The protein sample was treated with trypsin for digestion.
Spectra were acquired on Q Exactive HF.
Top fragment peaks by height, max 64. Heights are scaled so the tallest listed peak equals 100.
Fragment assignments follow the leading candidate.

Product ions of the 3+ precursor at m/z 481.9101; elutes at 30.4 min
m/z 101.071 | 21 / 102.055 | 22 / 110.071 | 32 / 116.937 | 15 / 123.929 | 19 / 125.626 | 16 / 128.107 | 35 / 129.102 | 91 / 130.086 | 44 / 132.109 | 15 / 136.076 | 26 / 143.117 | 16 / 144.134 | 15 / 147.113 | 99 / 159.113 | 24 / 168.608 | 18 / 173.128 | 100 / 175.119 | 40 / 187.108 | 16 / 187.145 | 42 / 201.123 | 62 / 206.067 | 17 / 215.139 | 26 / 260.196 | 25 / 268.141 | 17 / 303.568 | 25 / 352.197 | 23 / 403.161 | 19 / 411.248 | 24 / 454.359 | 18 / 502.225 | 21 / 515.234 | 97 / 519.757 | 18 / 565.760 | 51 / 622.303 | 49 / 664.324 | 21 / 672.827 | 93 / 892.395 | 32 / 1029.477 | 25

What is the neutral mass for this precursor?
1442.708 Da, obtained as 3 × (m/z − 1.00728).

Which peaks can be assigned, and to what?
m/z 102.055: immonium E
m/z 110.071: immonium H
m/z 129.102: y1-H2O
m/z 130.086: y1-NH3
m/z 147.113: y1
m/z 173.128: a2
m/z 187.145: internal TL-CO
m/z 201.123: b2
m/z 215.139: internal TL
m/z 260.196: y2
m/z 352.197: internal LTH
m/z 515.234: y8++
m/z 565.760: y9++
m/z 622.303: y10++
m/z 672.827: y11++
m/z 1029.477: y8

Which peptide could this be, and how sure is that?
VTLTHEEEAC(pam)LK
Estimated probability: 0.99

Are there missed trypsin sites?
No missed cleavages.

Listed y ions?
y1, y2, y8, y9, y10 and y11.

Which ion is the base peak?
That peak, m/z 173.128, is a2: the first 2 residues (VT), charge 1+, minus CO.

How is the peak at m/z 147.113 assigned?
Peak at m/z 147.113, assigned y1: the last residue (K), charge 1+.